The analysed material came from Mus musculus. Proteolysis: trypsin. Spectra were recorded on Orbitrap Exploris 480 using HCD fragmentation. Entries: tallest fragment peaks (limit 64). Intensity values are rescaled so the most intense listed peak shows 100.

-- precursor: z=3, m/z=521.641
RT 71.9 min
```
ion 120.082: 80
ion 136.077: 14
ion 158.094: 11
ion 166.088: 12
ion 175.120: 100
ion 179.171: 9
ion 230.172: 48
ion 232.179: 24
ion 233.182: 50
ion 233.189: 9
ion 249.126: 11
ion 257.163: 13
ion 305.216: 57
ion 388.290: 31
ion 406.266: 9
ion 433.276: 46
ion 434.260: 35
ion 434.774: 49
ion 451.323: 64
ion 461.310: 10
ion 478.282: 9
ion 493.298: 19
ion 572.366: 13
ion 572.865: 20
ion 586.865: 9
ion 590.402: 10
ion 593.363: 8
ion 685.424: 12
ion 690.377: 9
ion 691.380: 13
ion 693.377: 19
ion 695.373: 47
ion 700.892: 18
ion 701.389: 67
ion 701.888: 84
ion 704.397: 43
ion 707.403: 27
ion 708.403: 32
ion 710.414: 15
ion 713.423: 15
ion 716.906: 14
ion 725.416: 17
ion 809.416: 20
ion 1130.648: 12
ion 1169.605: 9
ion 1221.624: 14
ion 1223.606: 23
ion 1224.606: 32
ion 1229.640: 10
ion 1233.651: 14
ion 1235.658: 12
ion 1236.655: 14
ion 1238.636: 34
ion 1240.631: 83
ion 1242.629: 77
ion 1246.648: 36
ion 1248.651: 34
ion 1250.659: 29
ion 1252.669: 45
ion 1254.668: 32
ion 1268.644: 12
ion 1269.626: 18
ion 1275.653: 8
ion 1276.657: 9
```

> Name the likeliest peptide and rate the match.
[+304.2071]-QFDNFK[+304.2071]R (strong)

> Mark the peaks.
  120.082 Imm-F
  158.094 y1-NH3
  175.120 y1
  305.216 cleaved tag
  433.276 b1
  434.774 y4²⁺
  590.402 y2-NH3
  695.373 b3
  809.416 b4

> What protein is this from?
Acidic fibroblast growth factor intracellular-binding protein (Fibp, Q9JI19), residues 137 to 143.

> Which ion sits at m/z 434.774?
You are looking at y4²⁺ at m/z 434.774, which corresponds to the last 4 residues (NFKR), charge 2+.